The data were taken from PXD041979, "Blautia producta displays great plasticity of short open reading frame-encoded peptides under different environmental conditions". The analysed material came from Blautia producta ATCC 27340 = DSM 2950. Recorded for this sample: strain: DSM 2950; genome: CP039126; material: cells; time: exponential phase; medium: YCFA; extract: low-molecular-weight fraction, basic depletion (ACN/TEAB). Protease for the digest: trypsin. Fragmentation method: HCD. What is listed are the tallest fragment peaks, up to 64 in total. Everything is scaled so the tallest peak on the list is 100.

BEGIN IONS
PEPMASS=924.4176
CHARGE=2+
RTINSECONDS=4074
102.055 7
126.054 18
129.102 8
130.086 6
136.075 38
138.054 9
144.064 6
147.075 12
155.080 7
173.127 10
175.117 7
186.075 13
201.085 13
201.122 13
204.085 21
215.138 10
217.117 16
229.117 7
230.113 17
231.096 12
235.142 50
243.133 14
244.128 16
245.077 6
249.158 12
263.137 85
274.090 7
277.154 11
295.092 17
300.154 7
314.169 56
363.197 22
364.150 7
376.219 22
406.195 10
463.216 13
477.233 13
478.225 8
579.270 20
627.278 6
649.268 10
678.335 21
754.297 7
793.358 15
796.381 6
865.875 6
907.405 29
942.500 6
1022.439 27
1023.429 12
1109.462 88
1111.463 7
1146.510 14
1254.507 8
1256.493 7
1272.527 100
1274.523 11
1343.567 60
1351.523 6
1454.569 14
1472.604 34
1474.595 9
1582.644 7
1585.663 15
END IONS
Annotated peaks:
175.12,y1
363.20,y3
478.23,y4
579.27,y5
678.34,y6
793.36,y7
907.41,y8
1022.44,y9
1109.46,y10
1272.53,y11
1343.57,y12
1472.60,y13
263.14,b2
376.22,b3
1254.51,y11-H2O
865.88,y15-H2O++
235.14,a2
173.13,internal-VT-CO
201.09,internal-EA
201.12,internal-VT
215.14,internal-IE-CO
243.13,internal-IE
249.16,internal-YI-CO
277.15,internal-YI
314.17,internal-IEA
364.15,internal-EAY
406.20,internal-YIE
477.23,internal-YIEA
102.06,immonium E
136.08,immonium Y
Leading candidate: VYIEAYSDNDVTDSTR - 99%
Modifications: none; Elemental formula: C78H118N20O32; Calculated monoisotopic mass: 1846.8221 Da; Mass error: -0.8 ppm; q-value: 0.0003; Measured neutral mass: 1846.821 Da; Order not shown by the fragments: V1-Y2, S14-T15